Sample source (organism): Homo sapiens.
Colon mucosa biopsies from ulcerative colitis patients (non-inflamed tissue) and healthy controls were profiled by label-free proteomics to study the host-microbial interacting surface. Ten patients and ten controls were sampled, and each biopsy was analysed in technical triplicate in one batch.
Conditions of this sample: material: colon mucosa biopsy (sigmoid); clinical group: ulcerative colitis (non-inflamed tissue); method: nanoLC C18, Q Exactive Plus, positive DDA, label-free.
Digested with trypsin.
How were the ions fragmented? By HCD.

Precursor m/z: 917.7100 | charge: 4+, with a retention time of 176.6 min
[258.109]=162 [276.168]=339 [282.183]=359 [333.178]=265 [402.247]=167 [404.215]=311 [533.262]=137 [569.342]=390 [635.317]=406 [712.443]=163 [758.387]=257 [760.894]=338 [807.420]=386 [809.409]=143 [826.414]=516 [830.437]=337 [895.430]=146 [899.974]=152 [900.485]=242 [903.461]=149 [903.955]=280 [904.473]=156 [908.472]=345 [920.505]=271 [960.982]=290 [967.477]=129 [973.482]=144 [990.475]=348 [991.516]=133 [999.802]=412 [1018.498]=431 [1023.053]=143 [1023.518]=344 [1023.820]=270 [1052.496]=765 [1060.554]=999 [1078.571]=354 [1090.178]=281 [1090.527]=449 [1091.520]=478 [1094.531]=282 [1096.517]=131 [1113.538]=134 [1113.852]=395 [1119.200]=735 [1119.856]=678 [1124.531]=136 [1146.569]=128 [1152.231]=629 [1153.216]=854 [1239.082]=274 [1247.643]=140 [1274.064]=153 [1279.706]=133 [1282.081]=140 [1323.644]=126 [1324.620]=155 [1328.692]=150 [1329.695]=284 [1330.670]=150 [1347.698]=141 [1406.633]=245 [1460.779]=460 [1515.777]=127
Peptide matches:
1) VLVSLSAGGRDEGNYLDDALVRQDAQDLYEAGEK via the M+1 peak, 90%
Formula: C156H248N44O58
Calculated mass: 3665.7809 Da
Bond coverage: 13 of 33
Source protein: Annexin A4 (ANXA4, P09525)
Position in protein: 151-184
Taxon: Homo sapiens
Neutral mass: 3666.811 Da (M+1 peak)
Residues the ladder does not order: V1-L2, L5-A7, G8-L16, A19-L20, V21-A25, Q26-D27, L28-Y29, G32-K34
Fragment annotation: 258.109 = EAG internal | 333.178 = y3 | 404.215 = y4 | 533.262 = y5 | 807.420 = b16-H2O 2+ | 809.409 = y7 | 903.461 = y16 2+ | 903.955 = y16 2+ isotope | 960.982 = y17 2+ | 999.802 = y27 3+ | 1018.498 = y18 2+ | 1023.518 = b20 2+ | 1052.496 = y9 | 1090.178 = y30 3+ | 1119.200 = y31 3+ | 1152.231 = y32 3+